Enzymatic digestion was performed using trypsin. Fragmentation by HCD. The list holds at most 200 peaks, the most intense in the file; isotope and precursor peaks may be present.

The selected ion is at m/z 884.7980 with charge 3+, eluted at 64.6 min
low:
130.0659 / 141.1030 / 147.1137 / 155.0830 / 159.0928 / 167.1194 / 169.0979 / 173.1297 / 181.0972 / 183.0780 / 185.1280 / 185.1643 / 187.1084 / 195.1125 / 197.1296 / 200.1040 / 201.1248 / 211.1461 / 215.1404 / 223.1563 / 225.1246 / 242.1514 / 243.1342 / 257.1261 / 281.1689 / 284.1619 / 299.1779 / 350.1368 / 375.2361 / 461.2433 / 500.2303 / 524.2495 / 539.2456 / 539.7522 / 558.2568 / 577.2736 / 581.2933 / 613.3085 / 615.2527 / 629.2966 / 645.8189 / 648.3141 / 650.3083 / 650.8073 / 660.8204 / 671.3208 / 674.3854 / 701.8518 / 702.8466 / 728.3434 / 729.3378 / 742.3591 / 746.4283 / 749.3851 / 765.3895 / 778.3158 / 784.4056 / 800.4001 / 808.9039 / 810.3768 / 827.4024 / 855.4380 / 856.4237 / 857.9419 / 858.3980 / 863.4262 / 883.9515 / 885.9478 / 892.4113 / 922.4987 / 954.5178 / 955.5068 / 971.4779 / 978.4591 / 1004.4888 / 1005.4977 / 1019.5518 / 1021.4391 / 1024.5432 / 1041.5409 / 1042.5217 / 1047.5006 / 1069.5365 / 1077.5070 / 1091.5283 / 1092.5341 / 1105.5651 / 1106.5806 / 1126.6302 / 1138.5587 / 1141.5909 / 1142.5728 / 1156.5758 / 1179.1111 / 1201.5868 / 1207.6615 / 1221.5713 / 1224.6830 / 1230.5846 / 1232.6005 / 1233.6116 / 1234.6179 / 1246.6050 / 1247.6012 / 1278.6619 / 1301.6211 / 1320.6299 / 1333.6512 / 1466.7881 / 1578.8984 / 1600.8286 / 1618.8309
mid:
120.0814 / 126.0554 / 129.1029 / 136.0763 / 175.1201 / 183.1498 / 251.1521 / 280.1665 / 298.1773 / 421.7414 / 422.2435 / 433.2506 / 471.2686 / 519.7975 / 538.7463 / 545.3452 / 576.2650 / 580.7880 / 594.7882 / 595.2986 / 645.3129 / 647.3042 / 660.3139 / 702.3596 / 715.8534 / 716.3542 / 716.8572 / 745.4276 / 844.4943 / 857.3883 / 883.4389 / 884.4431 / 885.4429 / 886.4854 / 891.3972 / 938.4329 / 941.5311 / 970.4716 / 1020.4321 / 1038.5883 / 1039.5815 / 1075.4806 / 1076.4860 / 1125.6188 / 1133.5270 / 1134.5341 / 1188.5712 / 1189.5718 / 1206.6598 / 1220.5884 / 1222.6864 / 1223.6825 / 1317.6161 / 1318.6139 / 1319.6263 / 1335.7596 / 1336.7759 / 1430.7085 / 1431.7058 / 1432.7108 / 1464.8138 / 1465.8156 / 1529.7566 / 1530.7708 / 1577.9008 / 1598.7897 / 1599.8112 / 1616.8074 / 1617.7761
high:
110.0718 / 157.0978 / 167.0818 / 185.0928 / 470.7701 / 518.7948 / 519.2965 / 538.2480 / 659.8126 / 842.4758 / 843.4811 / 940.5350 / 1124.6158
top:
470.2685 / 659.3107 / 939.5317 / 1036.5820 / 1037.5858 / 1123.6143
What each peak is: 175.1201 is y1+ +R; 375.2361 is y3+ +IS; 545.3452 is y5+ +AV; 674.3854 is y6+ +E; 745.4276 is y7+ +A; 842.4758 is y8+ +P; 421.7414 is y8++; 939.5317 is y9+ +P; 470.2685 is y9++; 1036.5820 is y10+ +P; 518.7948 is y10++; 1123.6143 is y11+ +S; 1222.6864 is y12+ +V; 1335.7596 is y13+ +L; 1464.8138 is y14+ +E; 1577.9008 is y15+ +I; 185.0928 is b2+ +PS; 298.1773 is b3+ +L; 461.2433 is b4+ +Y; 576.2650 is b5+ +D; 647.3042 is b6+ +A; 810.3768 is b7+ +Y; 938.4329 is b8+ +Q; 1075.4806 is b9+ +H; 538.2480 is b9++; 1188.5712 is b10+ +I; 594.7882 is b10++; 1317.6161 is b11+ +E; 659.3107 is b11++; 1430.7085 is b12+ +L; 715.8534 is b12++; 1529.7566 is b13+ +V; 765.3895 is b13++; 1616.8074 is b14+ +S; 808.9039 is b14++; 922.4987 is y9-NH3+; 1019.5518 is y10-NH3+; 1106.5806 is y11-NH3+; 167.0818 is b2-H2O+; 280.1665 is b3-H2O+; 558.2568 is b5-H2O+; 629.2966 is b6-H2O+; 650.3083 is b11-H2O++; 650.8073 is b11-NH3++; 1598.7897 is b14-H2O+; 800.4001 is b14-NH3++; 157.0978 is a2+; 1047.5006 is a9+; 141.1030 is PA-CO internal; 167.1194 is PP-CO internal; 169.0979 is PA internal; 173.1297 is SL-CO internal; 187.1084 is VS internal; 195.1125 is PP internal; 201.1248 is SL internal; 215.1404 is IE-CO internal; 223.1563 is HI-CO internal; 225.1246 is IE-H2O internal; 243.1342 is IE internal; 251.1521 is HI internal; 284.1619 is VSP internal; 350.1368 is YDA internal; 500.2303 is AYQH internal; 110.0718 is H immonium; 136.0763 is Y immonium; 281.1689 is b3-H2O+ isotope; 299.1779 is b3+ isotope; 422.2435 is y8++ isotope; 470.7701 is y9++ isotope; 471.2686 is y9++ 2nd isotope; 519.2965 is y10++ isotope; 519.7975 is y10++ 2nd isotope; 538.7463 is b9++ isotope; 539.2456 is b9++ 2nd isotope; 539.7522 is b9++ 3rd isotope; 577.2736 is b5+ isotope; 659.8126 is b11++ isotope; 660.3139 is b11++ 2nd isotope; 660.8204 is b11++ 3rd isotope; 716.3542 is b12++ isotope; 716.8572 is b12++ 2nd isotope; 746.4283 is y7+ isotope; 843.4811 is y8+ isotope; 940.5350 is y9+ isotope; 941.5311 is y9+ 2nd isotope; 1037.5858 is y10+ isotope; 1038.5883 is y10+ 2nd isotope; 1076.4860 is b9+ isotope; 1124.6158 is y11+ isotope; 1125.6188 is y11+ 2nd isotope; 1126.6302 is y11+ 3rd isotope; 1189.5718 is b10+ isotope; 1223.6825 is y12+ isotope; 1224.6830 is y12+ 2nd isotope; 1318.6139 is b11+ isotope; 1319.6263 is b11+ 2nd isotope; 1320.6299 is b11+ 3rd isotope; 1431.7058 is b12+ isotope; 1432.7108 is b12+ 2nd isotope; 1465.8156 is y14+ isotope; 1530.7708 is b13+ isotope; 1578.8984 is y15+ isotope
Match: PSLYDAYQHIELVSPPPAEAVISR
Est. probability: 99%
Modifications: none
Elemental formula: C121H186N30O37
Calculated monoisotopic mass: 2651.3595 Da
Precursor mass error: +4.8 ppm
Bond coverage: 20 of 23
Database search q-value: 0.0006